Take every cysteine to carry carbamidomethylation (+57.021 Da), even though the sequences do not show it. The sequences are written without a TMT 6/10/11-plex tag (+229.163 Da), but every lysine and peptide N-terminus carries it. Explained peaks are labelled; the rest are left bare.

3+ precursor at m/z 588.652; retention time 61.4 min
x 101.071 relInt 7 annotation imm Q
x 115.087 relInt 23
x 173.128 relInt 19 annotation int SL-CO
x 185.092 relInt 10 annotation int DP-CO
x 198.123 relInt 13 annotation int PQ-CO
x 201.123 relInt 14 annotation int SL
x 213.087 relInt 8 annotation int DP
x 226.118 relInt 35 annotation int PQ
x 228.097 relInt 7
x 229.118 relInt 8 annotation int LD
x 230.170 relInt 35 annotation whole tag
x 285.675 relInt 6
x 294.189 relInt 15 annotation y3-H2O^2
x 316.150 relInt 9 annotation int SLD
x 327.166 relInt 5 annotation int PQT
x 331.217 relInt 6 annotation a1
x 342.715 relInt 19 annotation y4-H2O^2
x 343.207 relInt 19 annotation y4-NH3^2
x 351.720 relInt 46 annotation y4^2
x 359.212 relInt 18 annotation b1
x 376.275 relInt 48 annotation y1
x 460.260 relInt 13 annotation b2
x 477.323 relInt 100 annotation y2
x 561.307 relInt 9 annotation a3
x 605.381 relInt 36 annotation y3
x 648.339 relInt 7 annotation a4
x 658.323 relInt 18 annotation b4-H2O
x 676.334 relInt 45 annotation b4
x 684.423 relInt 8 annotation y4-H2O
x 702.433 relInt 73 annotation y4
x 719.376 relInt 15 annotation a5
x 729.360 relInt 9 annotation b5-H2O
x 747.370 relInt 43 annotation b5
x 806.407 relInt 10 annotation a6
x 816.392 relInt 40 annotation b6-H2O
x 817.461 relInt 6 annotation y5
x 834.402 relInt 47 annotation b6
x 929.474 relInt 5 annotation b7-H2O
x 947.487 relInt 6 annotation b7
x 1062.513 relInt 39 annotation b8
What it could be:
  ETESASLDPQTK (0.99)
Formula: C69[13C]8H128N16[15N]2O28
Monoisotopic mass: 1762.9355 Da
Backbone bonds with an ion: 10 of 11
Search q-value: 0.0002
Neutral mass: 1762.934 Da
Residues whose order the peaks leave open: E3-S4

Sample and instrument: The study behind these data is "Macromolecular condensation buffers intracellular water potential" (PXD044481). The sample was obtained from Mus musculus. Conditions of this sample: material: primary lung fibroblasts; tmt channels: control, hypoosmotic, hyperosmotic, low temperature, high temperature (duplicates) mixed in one run. Digestion enzyme: trypsin. Instrument and fragmentation method: Q Exactive, HCD.